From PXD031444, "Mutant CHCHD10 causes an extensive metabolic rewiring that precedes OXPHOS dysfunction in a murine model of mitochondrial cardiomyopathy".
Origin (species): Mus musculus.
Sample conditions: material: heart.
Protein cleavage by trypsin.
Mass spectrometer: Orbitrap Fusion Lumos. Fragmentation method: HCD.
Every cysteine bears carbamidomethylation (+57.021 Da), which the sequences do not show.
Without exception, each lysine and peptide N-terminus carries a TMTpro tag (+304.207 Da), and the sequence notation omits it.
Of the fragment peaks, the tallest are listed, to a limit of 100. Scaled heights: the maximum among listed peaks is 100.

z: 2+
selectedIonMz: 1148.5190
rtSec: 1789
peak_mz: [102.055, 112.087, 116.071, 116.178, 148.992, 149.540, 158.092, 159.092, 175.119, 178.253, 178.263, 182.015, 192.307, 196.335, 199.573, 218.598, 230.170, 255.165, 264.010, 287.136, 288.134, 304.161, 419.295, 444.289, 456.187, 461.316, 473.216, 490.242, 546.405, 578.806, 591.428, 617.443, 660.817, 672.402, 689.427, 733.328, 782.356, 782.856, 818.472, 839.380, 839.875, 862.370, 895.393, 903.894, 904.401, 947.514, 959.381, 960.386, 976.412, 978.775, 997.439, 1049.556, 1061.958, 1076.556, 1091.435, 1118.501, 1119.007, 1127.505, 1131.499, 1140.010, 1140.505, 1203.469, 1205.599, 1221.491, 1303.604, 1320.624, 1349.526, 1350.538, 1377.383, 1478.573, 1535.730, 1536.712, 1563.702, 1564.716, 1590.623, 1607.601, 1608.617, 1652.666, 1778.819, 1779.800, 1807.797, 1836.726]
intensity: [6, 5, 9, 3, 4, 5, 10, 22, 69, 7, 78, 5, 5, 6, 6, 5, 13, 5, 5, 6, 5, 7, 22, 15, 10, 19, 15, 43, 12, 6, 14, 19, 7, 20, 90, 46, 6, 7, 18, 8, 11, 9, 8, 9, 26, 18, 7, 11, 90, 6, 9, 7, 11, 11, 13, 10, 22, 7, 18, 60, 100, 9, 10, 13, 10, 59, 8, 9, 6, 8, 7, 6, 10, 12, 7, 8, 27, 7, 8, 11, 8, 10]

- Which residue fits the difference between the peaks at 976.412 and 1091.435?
  The residue mass of aspartate (D) is 115.027, which matches the gap of 115.023.

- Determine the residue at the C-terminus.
  Residue: arginine (R).

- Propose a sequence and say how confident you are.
    RLDEEEEDNEGGEWER (confidence 99%)

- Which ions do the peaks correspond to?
  y1+	175.119
y2+	304.161
y3+	490.242
y6+	733.328
y7+	862.370
y8+	976.412
y9+	1091.435
y11+	1349.526
y12+	1478.573
y13+	1607.601
b1+	461.316
b3+	689.427
b4+	818.472
b5+	947.514
b6+	1076.556
b7+	1205.599
b8+	1320.624
b8++	660.817
b10+	1563.702
b10++	782.356
b12++	839.380
b13++	903.894
y1-NH3+	158.092
y2-NH3+	287.136
y3-NH3+	473.216
y8-NH3+	959.381
b3-NH3+	672.402
b8-NH3+	1303.604
b13-NH3++	895.393
a2+	546.405
precursor-NH3++	1140.010
immonium E	102.055
immonium R-NH3	112.087
immonium W	159.092
b10++ M+1	782.856
b12++ M+1	839.875
precursor-NH3++ M+1	1140.505
y11+ M+1	1350.538
b10+ M+1	1564.716

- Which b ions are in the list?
  b1, b3, b4, b5, b6, b7, b8, b10, b12 and b13.

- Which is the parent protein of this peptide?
  Eukaryotic translation initiation factor 3 subunit C (Eif3c, Q8R1B4), residues 286 to 301.